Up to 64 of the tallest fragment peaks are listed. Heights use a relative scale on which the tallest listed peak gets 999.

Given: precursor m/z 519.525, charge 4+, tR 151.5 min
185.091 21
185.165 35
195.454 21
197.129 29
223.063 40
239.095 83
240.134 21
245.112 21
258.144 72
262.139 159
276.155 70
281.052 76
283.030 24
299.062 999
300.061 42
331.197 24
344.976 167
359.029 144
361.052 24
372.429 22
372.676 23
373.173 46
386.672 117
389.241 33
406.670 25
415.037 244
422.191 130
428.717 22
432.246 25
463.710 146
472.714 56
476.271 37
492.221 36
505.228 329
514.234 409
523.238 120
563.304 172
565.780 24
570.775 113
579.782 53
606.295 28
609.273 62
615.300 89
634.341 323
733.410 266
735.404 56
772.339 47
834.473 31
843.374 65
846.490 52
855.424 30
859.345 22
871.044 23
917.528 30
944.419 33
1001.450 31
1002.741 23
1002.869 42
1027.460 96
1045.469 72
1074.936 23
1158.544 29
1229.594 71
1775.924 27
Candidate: DRHAEYATTLAIVASSIEK
Est. probability: 0.99
Also possible: -
Formula: C90H147N25O31 | Monoisotopic mass: 2074.0695 Da | Bond coverage: 13 of 18 | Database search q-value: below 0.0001 | Protein: Adenylosuccinate lyase (purB, Q8KDQ6) | Position in protein: 217-235 | Organism: Chlorobaculum tepidum | Residues whose order the peaks leave open: D1-E5, E18-K19
What each peak is:
276.155 y2
389.241 y3
476.271 y4
563.304 y5
634.341 y6
733.410 y7
846.490 y8
917.528 y9
609.273 b5
772.339 b6
386.672 b6++
843.374 b7
422.191 b7++
944.419 b8
472.714 b8++
1045.469 b9
523.238 b9++
1158.544 b10
579.782 b10++
1229.594 b11
615.300 b11++
258.144 y2-H2O
463.710 b8-H2O++
1027.460 b9-H2O
514.234 b9-H2O++
570.775 b10-H2O++
606.295 b11-H2O++

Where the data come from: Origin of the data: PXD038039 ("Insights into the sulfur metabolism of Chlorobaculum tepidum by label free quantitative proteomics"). The sample under study is from Chlorobaculum tepidum TLS. Sample conditions: material: whole cell lysate; time: 20 hours post incubation. Proteolytic enzyme: trypsin. Precursors were fragmented using HCD.